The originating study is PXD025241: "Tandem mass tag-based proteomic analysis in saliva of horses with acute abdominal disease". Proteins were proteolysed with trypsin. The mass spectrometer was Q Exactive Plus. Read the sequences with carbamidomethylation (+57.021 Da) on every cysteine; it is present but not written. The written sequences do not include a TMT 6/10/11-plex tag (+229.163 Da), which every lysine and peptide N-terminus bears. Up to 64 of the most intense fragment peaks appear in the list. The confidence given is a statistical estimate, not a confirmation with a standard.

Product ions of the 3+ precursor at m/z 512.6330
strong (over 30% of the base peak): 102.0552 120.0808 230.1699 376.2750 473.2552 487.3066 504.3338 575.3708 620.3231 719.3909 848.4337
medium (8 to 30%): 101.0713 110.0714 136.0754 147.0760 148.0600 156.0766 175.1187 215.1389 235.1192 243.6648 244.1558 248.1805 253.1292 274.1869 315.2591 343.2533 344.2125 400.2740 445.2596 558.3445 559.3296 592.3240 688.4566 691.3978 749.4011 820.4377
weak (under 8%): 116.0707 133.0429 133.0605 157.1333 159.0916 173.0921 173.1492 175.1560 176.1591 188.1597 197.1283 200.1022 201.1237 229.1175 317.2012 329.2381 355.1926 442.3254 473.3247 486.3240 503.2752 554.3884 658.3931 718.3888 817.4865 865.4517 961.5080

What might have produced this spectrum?
NEFVEIAQK (secure, 99%)

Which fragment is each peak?
120.08 = imm F; 230.17 = intact tag; 848.43 = b5; 376.28 = y1; 620.32 = b3; 473.26 = b2; 575.37 = y3; 504.33 = y2; 719.39 = b4; 102.06 = imm E; 487.31 = y2-NH3; 688.46 = y4; 344.21 = b1; 445.26 = a2; 820.44 = a5; 592.32 = a3; 691.40 = a4; 244.16 = y2-NH3++; 558.34 = y3-NH3; 101.07 = imm Q; 229.12 = int(VE); 486.32 = y2-H2O; 200.10 = int(AQ); 201.12 = int(VE-CO)

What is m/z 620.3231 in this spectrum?
m/z 620.3231 is labelled b3, which refers to the first 3 residues (NEF), charge 1+.

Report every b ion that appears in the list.
b1, b2, b3, b4 and b5.

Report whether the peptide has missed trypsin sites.
No.

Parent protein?
Lipocalin/cytosolic fatty-acid binding domain-containing protein (LOC100056127, A0A3Q2HUS7), residues 174 to 182; the same sequence is also encoded elsewhere (other genes: 1).